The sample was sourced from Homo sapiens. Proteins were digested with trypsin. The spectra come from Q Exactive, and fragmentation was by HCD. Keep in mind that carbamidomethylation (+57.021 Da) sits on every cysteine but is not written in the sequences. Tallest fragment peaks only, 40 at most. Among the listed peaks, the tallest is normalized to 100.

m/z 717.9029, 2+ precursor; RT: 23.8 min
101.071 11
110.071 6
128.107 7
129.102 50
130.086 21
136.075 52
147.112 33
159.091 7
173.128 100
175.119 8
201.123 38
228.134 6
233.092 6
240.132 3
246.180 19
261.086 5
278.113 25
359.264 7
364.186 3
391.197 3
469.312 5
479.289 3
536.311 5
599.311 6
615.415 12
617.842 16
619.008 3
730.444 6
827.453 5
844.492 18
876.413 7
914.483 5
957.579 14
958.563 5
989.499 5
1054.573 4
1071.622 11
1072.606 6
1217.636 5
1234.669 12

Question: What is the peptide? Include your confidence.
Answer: TVYNLNDKQIVK
Estimated probability: 99%

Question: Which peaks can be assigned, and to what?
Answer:
173.128,a2
136.075,imm(Y)
129.102,y1-H2O
201.123,b2
147.112,y1
278.113,YN internal
130.086,y1-NH3
246.180,y2
844.492,y7
617.842,y10²⁺
957.579,y8
615.415,y5
1234.669,y10
1071.622,y9
101.071,imm(Q)
359.264,y3
730.444,y6
228.134,NL internal
469.312,y4-H2O
536.311,y9²⁺
827.453,y7-NH3
479.289,y8²⁺
391.197,YNL internal
364.186,b3

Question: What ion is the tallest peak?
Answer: m/z 173.128 = a2; the first 2 residues (TV), charge 1+, minus CO.

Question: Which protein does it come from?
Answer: DNA ligase 3 (LIG3, P49916), residues 317 to 328.